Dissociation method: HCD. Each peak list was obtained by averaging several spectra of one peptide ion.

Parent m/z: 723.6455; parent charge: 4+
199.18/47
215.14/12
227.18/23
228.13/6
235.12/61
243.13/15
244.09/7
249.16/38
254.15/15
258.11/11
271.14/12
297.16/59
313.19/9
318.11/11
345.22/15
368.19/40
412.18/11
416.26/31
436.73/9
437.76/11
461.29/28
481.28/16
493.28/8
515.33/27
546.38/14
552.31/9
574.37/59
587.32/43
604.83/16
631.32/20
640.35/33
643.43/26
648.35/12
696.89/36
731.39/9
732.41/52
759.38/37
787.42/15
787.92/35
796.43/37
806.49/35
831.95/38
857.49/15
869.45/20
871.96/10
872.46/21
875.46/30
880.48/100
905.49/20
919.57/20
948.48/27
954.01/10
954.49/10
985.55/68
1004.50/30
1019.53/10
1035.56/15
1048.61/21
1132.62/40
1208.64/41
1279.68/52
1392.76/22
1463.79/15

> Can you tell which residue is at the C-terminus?
R (arginine).

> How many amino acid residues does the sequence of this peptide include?
The peptide has 26 residues.

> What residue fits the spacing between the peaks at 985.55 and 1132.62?
Observed difference: 147.07. Matching residue: phenylalanine (F). Residue mass: 147.07.

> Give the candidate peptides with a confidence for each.
LLPHIPADQFPAQALAC[Carbamidomethyl]ELYKVAGIR (99%)

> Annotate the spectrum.
a2 199.18, EL-CO internal 215.14, b2 227.18, VAG internal 228.13, PH internal 235.12, EL internal 243.13, DQ internal 244.09, AQA internal 271.14, PAQ internal 297.16, QAL internal 313.19, y3 345.22, PAQA internal 368.19, PADQ internal 412.18, y4 416.26, b4 461.29, PAQAL internal 481.28, b9^2 493.28, y5 515.33, a5 546.38, PAQALA internal 552.31, b5 574.37, y16^3 587.32, y10^2 604.83, PHIPAD internal 631.32, y11^2 640.35, y6 643.43, y12^2 696.89, y13^2 732.41, y14-H2O^2 787.42, y14-NH3^2 787.92, y14^2 796.43, y7 806.49, y15^2 831.95, b8 857.49, y16-NH3^2 871.96, y16-NH3^2 iso1 872.46, y16^2 880.48, y8 919.57, y17^2 954.01, y17^2 iso1 954.49, b9 985.55, y9 1048.61, b10 1132.62, y10 1208.64, y11 1279.68, y12 1392.76, y13 1463.79

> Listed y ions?
y3, y4, y5, y6, y7, y8, y9, y10, y11, y12, y13, y14, y15, y16 and y17.

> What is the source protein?
Tryptophanase (tnaA, P0A853), residues 367 to 392.

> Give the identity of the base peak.
The peak at m/z 880.48 is y16^2: the last 16 residues (PAQALACELYKVAGIR), charge 2+.